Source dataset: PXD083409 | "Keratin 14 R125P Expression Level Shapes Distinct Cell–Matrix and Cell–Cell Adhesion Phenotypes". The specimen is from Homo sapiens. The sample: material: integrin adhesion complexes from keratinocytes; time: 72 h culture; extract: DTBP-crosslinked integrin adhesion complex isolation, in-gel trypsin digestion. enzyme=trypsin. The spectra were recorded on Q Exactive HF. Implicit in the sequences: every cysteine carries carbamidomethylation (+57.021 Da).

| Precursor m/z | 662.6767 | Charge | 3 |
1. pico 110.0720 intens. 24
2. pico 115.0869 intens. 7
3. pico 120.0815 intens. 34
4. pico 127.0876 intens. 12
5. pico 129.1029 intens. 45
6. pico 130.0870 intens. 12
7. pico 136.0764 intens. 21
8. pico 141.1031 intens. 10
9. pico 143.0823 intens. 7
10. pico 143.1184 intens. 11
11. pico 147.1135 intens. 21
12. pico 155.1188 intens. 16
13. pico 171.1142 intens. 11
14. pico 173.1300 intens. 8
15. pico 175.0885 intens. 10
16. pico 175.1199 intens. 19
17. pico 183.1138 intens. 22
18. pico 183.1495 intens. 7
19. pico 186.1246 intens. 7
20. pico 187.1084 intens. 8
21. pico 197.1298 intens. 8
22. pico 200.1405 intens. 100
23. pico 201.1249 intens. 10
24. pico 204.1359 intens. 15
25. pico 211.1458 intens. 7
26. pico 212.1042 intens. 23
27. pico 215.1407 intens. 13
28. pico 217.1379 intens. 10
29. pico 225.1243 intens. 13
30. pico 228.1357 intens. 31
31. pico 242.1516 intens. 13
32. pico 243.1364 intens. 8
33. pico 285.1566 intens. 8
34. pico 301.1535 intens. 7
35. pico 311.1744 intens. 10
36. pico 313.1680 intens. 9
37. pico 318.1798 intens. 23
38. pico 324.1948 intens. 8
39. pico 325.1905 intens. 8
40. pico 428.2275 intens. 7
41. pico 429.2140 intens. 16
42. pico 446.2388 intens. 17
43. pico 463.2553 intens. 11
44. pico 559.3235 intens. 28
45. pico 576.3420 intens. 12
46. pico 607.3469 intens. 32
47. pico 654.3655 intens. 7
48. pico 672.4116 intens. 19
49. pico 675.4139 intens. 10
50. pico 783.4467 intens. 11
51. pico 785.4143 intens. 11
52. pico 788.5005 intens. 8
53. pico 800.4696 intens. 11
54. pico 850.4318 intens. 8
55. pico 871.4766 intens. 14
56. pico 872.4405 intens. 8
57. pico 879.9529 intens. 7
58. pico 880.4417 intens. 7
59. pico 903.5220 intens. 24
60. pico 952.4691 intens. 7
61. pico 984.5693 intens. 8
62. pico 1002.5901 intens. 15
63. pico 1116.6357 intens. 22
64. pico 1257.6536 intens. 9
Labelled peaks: 200.1405: a2, 129.1029: y1-18, 228.1357: b2, 559.3235: y5, 318.1798: y3, 147.1135: y1, 672.4116: y6, 446.2388: y4, 429.2140: y4-17, 204.1359: y2, 130.0870: y1-17, 785.4143: y13-18^2+, 783.4467: y7-17, 800.4696: y7, 1257.6536: y11, 187.1084: y2-17, 285.1566: b3, 186.1246: y2-18, 879.9529: y15^2+, 301.1535: y3-17, 428.2275: y4-18
First choice: NLGNW(ox)KEEAQQLLQNGK (70%)
Measured neutral mass: 1985.008 Da